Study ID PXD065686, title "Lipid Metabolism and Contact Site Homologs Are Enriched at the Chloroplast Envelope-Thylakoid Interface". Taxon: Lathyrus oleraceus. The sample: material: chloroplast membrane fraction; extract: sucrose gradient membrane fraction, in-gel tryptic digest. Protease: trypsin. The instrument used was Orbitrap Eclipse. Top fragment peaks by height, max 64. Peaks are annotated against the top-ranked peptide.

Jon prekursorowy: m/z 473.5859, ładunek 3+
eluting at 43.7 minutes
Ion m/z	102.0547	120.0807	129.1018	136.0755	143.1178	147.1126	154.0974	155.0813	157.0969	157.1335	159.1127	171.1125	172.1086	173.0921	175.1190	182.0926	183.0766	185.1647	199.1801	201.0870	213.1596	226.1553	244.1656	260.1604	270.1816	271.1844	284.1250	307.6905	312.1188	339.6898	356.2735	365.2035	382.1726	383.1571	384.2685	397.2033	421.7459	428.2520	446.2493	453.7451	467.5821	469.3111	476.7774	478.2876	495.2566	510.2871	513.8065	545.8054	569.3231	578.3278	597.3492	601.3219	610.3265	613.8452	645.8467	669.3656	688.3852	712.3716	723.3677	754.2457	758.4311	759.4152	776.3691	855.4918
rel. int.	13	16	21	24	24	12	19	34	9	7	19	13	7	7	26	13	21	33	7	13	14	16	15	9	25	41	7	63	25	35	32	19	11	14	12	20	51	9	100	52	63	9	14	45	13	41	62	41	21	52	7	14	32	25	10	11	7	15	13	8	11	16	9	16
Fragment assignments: {"y1 +R": 175.1190, "y5^2": 339.6898, "y6^2 +D": 397.2033, "y7^2 +L": 453.7451, "y8^2 +L": 510.2871, "y9^2 +A": 545.8054, "y10^2 +E": 610.3265, "y11^2 +A": 645.8467, "y5-CH4SO^2": 307.6905, "y6-NH3": 776.3691, "y6-CH4SO^2": 365.2035, "y7-CH4SO^2": 421.7459, "y8-CH4SO^2": 478.2876, "y9-CH4SO^2": 513.8065, "y10-CH4SO^2": 578.3278, "y10-H2O^2": 601.3219, "y11-CH4SO^2": 613.8452, "b2-H2O": 182.0926, "b2-NH3": 183.0766, "b3-NH3": 312.1188, "b4-H2O": 382.1726, "b4-NH3": 383.1571, "b5-H2O": 495.2566, "b7-H2O": 723.3677, "a2": 172.1086, "p-H2O^3": 467.5821, "Imm-E": 102.0547}
Match: QAEALLDM[+15.9949]SLRR [almost certain, 99%]
Modifications: oxidation on M8 | Calculated monoisotopic mass: 1417.7347 Da | Cleavages seen: 8 of 11 | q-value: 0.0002 | Measured neutral mass: 1417.736 Da | Order not shown by the fragments: M8-R11